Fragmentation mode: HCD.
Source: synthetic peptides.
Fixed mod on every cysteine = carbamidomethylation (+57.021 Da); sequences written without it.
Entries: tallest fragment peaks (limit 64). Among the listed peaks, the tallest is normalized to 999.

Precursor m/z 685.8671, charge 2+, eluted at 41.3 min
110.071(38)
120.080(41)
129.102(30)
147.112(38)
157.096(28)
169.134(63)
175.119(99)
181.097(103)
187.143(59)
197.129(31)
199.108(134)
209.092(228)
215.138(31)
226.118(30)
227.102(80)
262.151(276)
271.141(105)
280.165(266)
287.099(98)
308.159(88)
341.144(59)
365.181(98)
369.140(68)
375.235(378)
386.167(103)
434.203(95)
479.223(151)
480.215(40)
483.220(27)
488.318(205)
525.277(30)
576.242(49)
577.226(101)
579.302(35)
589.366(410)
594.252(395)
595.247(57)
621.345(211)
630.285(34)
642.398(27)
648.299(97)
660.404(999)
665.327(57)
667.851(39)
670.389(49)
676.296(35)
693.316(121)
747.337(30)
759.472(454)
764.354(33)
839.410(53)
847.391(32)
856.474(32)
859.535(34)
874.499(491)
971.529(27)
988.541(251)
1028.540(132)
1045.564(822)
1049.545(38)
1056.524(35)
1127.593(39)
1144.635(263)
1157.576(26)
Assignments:
  660.40 y6
  1045.56 y10
  874.50 y8
  759.47 y7
  589.37 y5
  594.25 b6-H2O
  375.24 y3
  262.15 y2
  1144.64 y11
  988.54 y9
  209.09 b2-H2O
  621.35 y12(2+)
  488.32 y4
  479.22 b5-H2O
  199.11 a2
  1028.54 y10-NH3
  693.32 b7-H2O
  271.14 internal-VGN
  386.17 internal-VGND
  175.12 y1
  365.18 b4-H2O
  287.10 internal-GND
  308.16 b3-H2O
  227.10 b2
  169.13 internal-PV-CO
  187.14 internal-TI-CO
  764.35 b8-H2O
  197.13 internal-PV
  215.14 internal-TI
  129.10 internal-VG-CO
  157.10 internal-VG
  483.22 internal-PVGND
  642.40 y6-H2O
Sequence: EPVGNDVATILSR
Conf.: very high
Formula: C58H99N17O21; Theoretical neutral mass: 1369.7201 Da; Measured neutral mass: 1369.720 Da; Stretches of unproven order: none